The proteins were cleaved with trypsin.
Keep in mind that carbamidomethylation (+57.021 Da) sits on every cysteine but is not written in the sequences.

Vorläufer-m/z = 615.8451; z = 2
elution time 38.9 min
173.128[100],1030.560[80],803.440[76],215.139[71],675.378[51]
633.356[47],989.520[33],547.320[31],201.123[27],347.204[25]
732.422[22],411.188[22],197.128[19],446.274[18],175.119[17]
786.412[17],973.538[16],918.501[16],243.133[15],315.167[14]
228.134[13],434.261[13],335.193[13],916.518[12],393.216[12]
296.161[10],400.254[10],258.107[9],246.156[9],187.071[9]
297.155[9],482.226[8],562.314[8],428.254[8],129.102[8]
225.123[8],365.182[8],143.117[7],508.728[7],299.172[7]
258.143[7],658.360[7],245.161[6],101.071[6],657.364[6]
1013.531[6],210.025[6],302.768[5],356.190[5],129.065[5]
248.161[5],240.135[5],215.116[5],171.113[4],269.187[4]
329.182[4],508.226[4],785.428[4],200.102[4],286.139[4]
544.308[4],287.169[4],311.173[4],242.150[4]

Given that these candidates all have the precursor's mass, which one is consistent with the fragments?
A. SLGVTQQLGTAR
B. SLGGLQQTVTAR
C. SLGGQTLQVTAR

B, peptide SLGGLQQTVTAR. The b and y ions that match come to 7 for A, 15 for B and 12 for C.

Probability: 99%
Interpreted peaks: Imm-Q 101.071; int LG-CO 143.117; int LG 171.113; a2 173.128; y1 175.119; b2 201.123; int LGG 228.134; b3-H2O 240.135; int LQ 242.150; y2 246.156; b3 258.143; a4 287.169; b4-H2O 297.155; int GLQ 299.172; b4 315.167; y6-H2O++ 329.182; y3 347.204; y7-H2O++ 393.216; a5 400.254; b5 428.254; y4 446.274; y5 547.320; y6-H2O 657.364; y6-NH3 658.360; y6 675.378; b8 785.428; y7-NH3 786.412; y7 803.440; y8 916.518; y9 973.538; y10-NH3 1013.531; y10 1030.560